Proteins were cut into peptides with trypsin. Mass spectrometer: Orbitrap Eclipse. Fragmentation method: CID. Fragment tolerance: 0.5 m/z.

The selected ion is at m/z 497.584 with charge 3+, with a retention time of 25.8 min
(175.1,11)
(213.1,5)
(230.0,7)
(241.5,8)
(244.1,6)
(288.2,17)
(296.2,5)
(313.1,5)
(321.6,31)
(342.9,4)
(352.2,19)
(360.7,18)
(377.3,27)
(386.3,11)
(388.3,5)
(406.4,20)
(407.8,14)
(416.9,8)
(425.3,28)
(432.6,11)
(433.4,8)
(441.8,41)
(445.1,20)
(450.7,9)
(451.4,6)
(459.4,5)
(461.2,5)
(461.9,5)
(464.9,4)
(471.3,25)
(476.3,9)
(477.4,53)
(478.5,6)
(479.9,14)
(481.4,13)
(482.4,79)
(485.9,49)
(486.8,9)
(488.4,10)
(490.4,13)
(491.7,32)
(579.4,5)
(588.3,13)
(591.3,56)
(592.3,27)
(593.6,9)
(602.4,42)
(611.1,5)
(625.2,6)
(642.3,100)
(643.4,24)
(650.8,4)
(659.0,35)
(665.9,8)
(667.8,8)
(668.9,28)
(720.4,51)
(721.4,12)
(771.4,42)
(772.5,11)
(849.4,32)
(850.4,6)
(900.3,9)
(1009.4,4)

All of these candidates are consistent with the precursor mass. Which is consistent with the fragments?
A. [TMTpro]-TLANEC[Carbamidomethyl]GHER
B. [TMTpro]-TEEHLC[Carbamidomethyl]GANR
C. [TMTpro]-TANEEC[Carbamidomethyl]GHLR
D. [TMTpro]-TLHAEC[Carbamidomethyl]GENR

Candidate C, [TMTpro]-TANEEC[Carbamidomethyl]GHLR.

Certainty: 99%
Annotation:
- y1+, 175.1
- y2+, 288.2
- y3+, 425.3
- y3++, 213.1
- y4+, 482.4
- y5+, 642.3
- y5++, 321.6
- y6+, 771.4
- y6++, 386.3
- y7+, 900.3
- y7++, 450.7
- b1+, 406.4
- b2+, 477.4
- b3+, 591.3
- b4+, 720.4
- b4++, 360.7
- b5+, 849.4
- b6+, 1009.4
- b8++, 602.4
- b9++, 659.0
- y6-H2O++, 377.3
- b2-H2O+, 459.4
- prec-H2O+++, 491.7
- b2+ isotope, 478.5
- b3+ isotope, 592.3
- y5+ isotope, 643.4
- b4+ isotope, 721.4
- y6+ isotope, 772.5
- b5+ isotope, 850.4